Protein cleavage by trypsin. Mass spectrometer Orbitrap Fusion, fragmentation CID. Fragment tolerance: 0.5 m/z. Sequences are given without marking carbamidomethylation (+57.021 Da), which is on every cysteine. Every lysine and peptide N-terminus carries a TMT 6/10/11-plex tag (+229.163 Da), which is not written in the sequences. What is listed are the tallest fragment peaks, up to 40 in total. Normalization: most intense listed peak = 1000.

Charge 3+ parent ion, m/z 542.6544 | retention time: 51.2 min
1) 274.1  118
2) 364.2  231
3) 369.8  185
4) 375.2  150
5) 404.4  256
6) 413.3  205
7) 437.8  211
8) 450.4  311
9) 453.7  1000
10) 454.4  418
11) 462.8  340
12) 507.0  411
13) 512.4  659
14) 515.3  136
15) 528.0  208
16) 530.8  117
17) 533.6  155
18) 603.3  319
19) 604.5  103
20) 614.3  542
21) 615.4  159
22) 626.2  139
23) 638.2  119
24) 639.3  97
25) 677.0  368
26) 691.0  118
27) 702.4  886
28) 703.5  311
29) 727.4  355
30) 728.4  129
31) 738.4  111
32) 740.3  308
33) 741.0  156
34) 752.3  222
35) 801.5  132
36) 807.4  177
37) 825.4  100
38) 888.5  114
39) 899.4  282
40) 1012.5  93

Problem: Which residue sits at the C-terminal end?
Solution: That is arginine (R).

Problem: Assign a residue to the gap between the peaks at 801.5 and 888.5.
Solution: Gap: 87.0 | Match: serine (S) | Residue mass: 87.0

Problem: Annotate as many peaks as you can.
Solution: y2 (274.1), y3 (375.2), y5 (603.3), y6 (702.4), y7 (801.5), y8 (888.5), b5 (738.4), b6 (825.4), b6++ (413.3), b7++ (462.8), b8++ (512.4), b11++ (677.0), b6-H2O (807.4), b6-H2O++ (404.4), b7-H2O++ (453.7), y5 iso1 (604.5), y6 iso1 (703.5)

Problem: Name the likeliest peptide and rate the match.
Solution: PTPNVSVVDLTVR (99%)